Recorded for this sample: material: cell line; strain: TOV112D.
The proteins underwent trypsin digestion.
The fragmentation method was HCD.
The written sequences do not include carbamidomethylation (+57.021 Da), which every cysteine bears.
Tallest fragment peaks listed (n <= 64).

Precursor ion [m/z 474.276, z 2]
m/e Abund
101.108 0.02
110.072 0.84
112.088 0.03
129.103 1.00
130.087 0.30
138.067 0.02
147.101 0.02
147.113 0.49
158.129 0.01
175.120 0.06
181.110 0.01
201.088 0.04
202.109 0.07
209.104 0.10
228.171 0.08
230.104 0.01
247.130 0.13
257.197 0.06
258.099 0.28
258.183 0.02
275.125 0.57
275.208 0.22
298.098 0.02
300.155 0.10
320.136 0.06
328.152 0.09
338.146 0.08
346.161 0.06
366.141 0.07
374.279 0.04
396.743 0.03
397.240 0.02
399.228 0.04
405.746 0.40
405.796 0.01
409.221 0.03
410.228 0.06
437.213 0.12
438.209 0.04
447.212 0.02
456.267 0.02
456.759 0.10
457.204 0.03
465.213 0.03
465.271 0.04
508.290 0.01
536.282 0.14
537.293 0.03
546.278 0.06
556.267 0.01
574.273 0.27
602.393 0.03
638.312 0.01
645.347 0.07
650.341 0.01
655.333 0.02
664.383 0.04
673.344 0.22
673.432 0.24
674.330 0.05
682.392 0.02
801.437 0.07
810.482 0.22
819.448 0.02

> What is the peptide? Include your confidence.
HHAEVVKK, 0.99

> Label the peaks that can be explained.
147.113 = y1+; 275.208 = y2+; 374.279 = y3+; 602.393 = y5+; 673.432 = y6+; 810.482 = y7+; 405.746 = y7++; 275.125 = b2+; 346.161 = b3+; 574.273 = b5+; 673.344 = b6+; 801.437 = b7+; 129.103 = y1-H2O+; 130.087 = y1-NH3+; 257.197 = y2-H2O+; 258.183 = y2-NH3+; 396.743 = y7-H2O++; 328.152 = b3-H2O+; 556.267 = b5-H2O+; 655.333 = b6-H2O+; 247.130 = a2+; 546.278 = a5+; 645.347 = a6+; 465.271 = p-H2O++; 181.110 = int. HA-CO; 201.088 = int. AE; 209.104 = int. HA; 228.171 = int. VK; 300.155 = int. AEV; 320.136 = int. HAE-H2O; 338.146 = int. HAE; 437.213 = int. HAEV; 101.108 = imm K; 110.072 = imm H